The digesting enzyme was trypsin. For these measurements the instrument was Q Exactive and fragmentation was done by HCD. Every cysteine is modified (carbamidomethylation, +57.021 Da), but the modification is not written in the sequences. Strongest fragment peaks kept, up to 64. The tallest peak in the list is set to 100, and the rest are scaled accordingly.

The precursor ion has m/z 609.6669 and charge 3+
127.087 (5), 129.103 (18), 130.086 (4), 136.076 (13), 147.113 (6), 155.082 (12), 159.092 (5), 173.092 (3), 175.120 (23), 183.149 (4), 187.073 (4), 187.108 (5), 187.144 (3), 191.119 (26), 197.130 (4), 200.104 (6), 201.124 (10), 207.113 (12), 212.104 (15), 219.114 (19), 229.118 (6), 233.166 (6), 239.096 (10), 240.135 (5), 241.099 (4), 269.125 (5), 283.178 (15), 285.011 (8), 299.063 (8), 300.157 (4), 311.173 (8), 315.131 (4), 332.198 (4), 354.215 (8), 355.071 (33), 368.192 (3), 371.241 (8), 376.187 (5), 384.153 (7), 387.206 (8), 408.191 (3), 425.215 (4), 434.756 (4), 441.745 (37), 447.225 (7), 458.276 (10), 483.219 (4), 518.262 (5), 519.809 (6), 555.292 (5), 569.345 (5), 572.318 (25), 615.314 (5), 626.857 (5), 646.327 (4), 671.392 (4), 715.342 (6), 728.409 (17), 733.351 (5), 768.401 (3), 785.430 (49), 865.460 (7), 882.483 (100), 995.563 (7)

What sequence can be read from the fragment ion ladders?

The precursor at m/z 609.6669, charge 3+, has a neutral mass of 1825.979 Da.

Reading the y ions from the C-terminus, with water plus a proton (19.018) as the start:
y1 175.120: +156.102 = R
y3 371.241: +196.121 = a gap consistent with P + V
y4 458.276: +87.035 = S
y5 572.318: +114.042 = N
y6 671.392: +99.074 = V
y7 728.409: +57.017 = G
y8 785.430: +57.021 = G
y9 882.483: +97.053 = P
y10 995.563: +113.080 = L/I
Between the last y ion and the whole peptide (MH+): 831.42 = a stretch that the mass alone does not identify

b series from the N-terminal end, starting value H+ (1.007):
b2 219.114: +218.107 = a gap consistent with A + F
b3 332.198: +113.084 = L/I
b4 447.225: +115.027 = D
b5 518.262: +71.037 = A
b6 646.327: +128.065 = Q
b7 733.351: +87.024 = S

Given the precursor mass, the b ion at 733.351 and the y ion at 995.563 break bonds that are 99.08 apart: V

Together the steps give <218.107>LDAQSVLPGGVNS<196.121>R, with each open stretch written as its mass. Each L may be isoleucine.

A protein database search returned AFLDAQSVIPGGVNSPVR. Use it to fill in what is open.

AF accounts for the 218.107 gap (calc. 218.106).
PV accounts for the 196.121 gap (calc. 196.121).
Whole peptide: calculated 1825.969 Da, measured 1825.979.

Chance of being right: 99%
Fragment ions: y_9 882.483, y_8 785.430, y_9(2+) 441.745, a_2 191.119, y_5 572.318, y_1 175.120, b_2 219.114, y_7 728.409, internal-PGG 212.104, internal-PG 155.082, internal-LD-CO 201.124, y_4 458.276, y_3 371.241, y_3-NH3 354.215, internal-PGGV 311.173, y_10 995.563, b_4 447.225, y_9-NH3 865.460, internal-LD 229.118, b_7-H2O 715.342, internal-AQ 200.104, internal-SV 187.108, internal-FLD 376.187, internal-PG-CO 127.087, b_5 518.262, b_7 733.351, y_5-NH3 555.292, internal-PGGVN 425.215, y_6 671.392, internal-DAQ 315.131, b_3 332.198, internal-LDA 300.157, internal-DA 187.073, internal-PV 197.130, b_6 646.327, y_8-NH3 768.401